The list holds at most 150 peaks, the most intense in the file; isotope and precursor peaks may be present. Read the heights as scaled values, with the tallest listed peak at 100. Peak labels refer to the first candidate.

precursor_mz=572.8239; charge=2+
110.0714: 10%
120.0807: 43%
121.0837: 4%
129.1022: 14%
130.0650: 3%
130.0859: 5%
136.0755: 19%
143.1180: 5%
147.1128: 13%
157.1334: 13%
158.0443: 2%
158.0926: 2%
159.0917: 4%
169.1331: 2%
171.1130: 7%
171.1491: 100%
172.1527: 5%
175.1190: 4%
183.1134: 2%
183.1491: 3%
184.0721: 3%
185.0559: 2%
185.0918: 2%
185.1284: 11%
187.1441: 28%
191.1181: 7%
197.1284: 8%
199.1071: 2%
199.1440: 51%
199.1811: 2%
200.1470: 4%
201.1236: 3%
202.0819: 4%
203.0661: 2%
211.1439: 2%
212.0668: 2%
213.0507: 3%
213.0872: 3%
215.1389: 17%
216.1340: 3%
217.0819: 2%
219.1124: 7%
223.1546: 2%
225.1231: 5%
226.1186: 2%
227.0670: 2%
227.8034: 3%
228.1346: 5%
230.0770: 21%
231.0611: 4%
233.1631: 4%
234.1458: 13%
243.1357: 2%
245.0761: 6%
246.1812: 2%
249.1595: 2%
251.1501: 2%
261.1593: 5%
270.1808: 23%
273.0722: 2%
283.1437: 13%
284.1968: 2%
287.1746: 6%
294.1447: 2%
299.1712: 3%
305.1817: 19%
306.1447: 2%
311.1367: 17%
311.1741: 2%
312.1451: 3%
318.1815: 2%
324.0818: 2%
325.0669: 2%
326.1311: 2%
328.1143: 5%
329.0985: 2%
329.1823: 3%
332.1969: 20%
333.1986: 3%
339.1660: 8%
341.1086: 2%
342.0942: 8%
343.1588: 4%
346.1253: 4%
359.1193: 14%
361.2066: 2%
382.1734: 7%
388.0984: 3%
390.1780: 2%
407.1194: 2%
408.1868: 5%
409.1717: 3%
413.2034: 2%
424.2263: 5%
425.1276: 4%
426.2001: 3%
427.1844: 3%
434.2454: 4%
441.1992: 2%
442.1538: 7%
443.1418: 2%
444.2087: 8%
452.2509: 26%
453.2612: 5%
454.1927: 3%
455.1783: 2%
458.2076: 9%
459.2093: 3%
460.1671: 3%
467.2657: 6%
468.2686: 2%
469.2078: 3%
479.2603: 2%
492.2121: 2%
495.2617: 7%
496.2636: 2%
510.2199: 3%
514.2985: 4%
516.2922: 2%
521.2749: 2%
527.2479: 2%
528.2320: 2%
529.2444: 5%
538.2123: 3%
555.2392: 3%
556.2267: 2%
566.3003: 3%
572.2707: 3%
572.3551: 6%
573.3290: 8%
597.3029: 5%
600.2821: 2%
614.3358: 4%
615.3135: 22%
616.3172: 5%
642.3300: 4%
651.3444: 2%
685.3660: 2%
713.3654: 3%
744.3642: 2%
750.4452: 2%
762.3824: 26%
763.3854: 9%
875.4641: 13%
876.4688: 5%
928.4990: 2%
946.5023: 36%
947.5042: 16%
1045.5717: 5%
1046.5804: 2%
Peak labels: 147.1128 -> y1 | 234.1458 -> y2 | 305.1817 -> y3 | 452.2509 -> y4 | 615.3135 -> y5 | 762.3824 -> y6 | 875.4641 -> y7 | 946.5023 -> y8 | 1045.5717 -> y9 | 199.1440 -> b2 | 270.1808 -> b3 | 129.1022 -> y1-H2O | 130.0859 -> y1-NH3 | 216.1340 -> y2-H2O | 287.1746 -> y3-H2O | 597.3029 -> y5-H2O | 744.3642 -> y6-H2O | 928.4990 -> y8-H2O | 171.1491 -> a2 | 143.1180 -> internal-VA-CO | 157.1334 -> internal-AL-CO | 171.1130 -> internal-VA | 185.1284 -> internal-AL | 191.1181 -> internal-FA-CO | 219.1124 -> internal-FA | 233.1631 -> internal-LF-CO | 261.1593 -> internal-LF | 283.1437 -> internal-FY-CO | 284.1968 -> internal-VAL | 306.1447 -> internal-FAS | 311.1367 -> internal-FY | 332.1969 -> internal-ALF | 382.1734 -> internal-YFA | 424.2263 -> internal-LFY | 458.2076 -> internal-FYF | 469.2078 -> internal-YFAS | 495.2617 -> internal-ALFY | 529.2444 -> internal-FYFA | 120.0807 -> immonium F | 136.0755 -> immonium Y | 121.0837 -> immonium F isotope | 172.1527 -> a2 isotope | 200.1470 -> b2 isotope | 333.1986 -> internal-ALF isotope | 459.2093 -> internal-FYF isotope | 496.2636 -> internal-ALFY isotope | 616.3172 -> y5 isotope | 763.3854 -> y6 isotope | 876.4688 -> y7 isotope | 947.5042 -> y8 isotope | 1046.5804 -> y9 isotope
Best hit: VVALFYFASK - high, 99%
Mods: none
Mass error: +0.4 ppm
Protein: Apoptosis regulator BAX (Bax, Q07813)
Measured neutral mass: 1143.633 Da
Stretches of unproven order: none

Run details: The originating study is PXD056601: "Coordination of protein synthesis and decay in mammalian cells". Species of origin: Mus musculus. The proteins had been digested by trypsin. Instrument: Orbitrap Exploris 480 (fragmentation by HCD).